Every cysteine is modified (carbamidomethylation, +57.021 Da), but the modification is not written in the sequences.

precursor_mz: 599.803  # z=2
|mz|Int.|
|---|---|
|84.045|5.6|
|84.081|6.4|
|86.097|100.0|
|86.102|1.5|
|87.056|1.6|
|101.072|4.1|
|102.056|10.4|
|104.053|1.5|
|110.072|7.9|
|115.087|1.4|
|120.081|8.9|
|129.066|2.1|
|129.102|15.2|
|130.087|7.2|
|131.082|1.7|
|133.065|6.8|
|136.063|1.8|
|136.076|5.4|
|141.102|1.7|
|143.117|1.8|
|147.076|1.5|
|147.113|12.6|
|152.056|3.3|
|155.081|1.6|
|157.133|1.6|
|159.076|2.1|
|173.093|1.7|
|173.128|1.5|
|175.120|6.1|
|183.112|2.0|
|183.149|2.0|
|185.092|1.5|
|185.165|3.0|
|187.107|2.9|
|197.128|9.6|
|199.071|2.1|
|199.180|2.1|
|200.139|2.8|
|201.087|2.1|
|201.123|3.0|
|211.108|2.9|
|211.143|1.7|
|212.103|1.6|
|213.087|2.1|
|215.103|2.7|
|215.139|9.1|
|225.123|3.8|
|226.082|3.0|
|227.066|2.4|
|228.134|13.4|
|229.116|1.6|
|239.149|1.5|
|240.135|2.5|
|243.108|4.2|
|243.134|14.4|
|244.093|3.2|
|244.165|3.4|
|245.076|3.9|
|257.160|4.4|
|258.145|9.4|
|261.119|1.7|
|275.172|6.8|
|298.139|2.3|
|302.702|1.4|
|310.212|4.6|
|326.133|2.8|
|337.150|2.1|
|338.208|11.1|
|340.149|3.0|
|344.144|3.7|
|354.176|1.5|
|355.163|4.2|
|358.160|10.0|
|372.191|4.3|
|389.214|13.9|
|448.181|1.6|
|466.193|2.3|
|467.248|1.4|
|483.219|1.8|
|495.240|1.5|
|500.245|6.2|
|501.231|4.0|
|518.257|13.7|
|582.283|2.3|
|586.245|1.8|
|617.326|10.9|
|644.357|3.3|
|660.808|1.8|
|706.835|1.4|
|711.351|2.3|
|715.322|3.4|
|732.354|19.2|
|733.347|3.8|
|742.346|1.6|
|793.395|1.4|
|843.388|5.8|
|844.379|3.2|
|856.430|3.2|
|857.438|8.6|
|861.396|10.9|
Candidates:
  [Gln->pyro-Glu]-QLLEDVENQK (very high)
Mods: cyclisation to pyroglutamate on the N-terminus
Share of listed intensity explained: 69%
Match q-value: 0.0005
Source protein: Nuclear anchorage protein 1 (anc-1, Q9N4M4)
Order not fixed by the main ion series: Q1-L2
Marked peaks: 84.045 -> a1 | 84.081 -> immonium K-NH3 | 86.097 -> immonium L/I | 87.056 -> immonium N | 101.072 -> immonium Q | 102.056 -> immonium E | 129.102 -> y1-H2O | 130.087 -> y1-NH3 | 147.113 -> y1 | 187.107 -> internal DV-CO | 197.128 -> a2 | 215.103 -> internal DV | 215.139 -> internal LE-CO | 225.123 -> b2 | 226.082 -> internal EN-H2O | 227.066 -> internal ED-H2O | 243.108 -> internal NQ | 243.134 -> internal LE | 244.093 -> internal EN | 245.076 -> internal ED | 257.160 -> y2-H2O | 258.145 -> y2-NH3 | 275.172 -> y2 | 310.212 -> a3 | 326.133 -> internal EDV-H2O | 338.208 -> b3 | 340.149 -> internal LED-H2O | 344.144 -> internal EDV | 358.160 -> internal LED | 372.191 -> y3-NH3 | 389.214 -> y3 | 467.248 -> b4 | 500.245 -> y4-H2O | 501.231 -> y4-NH3 | 518.257 -> y4 | 582.283 -> b5 | 617.326 -> y5 | 715.322 -> y6-NH3 | 732.354 -> y6 | 843.388 -> y7-H2O | 861.396 -> y7

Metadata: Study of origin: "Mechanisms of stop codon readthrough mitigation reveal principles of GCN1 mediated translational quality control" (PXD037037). The study's record names Caenorhabditis elegans and Homo sapiens. The protein sample was treated with trypsin for digestion. Recorded with HCD fragmentation (instrument: Q Exactive HF).